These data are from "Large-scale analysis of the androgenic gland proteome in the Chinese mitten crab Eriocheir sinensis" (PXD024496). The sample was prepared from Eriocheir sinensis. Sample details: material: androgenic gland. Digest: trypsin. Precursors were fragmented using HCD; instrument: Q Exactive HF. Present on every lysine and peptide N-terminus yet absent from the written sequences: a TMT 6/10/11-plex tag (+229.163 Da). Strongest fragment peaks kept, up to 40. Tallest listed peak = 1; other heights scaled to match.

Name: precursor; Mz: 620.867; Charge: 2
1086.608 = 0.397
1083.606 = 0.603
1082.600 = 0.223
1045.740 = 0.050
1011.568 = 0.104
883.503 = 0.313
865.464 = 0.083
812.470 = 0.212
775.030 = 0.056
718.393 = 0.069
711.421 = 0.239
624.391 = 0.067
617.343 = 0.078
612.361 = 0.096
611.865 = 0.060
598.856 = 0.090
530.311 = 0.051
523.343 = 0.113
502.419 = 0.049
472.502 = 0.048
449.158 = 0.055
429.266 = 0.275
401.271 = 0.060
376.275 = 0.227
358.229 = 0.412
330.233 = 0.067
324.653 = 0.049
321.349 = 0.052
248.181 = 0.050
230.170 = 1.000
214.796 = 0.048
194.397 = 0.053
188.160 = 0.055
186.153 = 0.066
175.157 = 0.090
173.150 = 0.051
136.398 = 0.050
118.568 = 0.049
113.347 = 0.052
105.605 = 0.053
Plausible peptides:
* QATSTFK, probability 0.99
Mods: only the fixed ones | Theoretical neutral mass: 1239.7229 Da | Bonds covered: 6 of 6 | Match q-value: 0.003 | Protein match: Integrin beta (A0A0G3BIA0) | Measured neutral mass: 1239.719 Da | Stretches of unproven order: none
Interpreted peaks: 376.275 is y(1) +K; 523.343 is y(2) +F; 624.391 is y(3) +T; 711.421 is y(4) +S; 812.470 is y(5) +T; 883.503 is y(6) +A; 358.229 is b(1) +Q; 429.266 is b(2) +A; 530.311 is b(3) +T; 617.343 is b(4) +S; 718.393 is b(5) +T; 865.464 is b(6) +F; 330.233 is a(1); 401.271 is a(2); 611.865 is precursor-H2O++; 230.170 is cleaved tag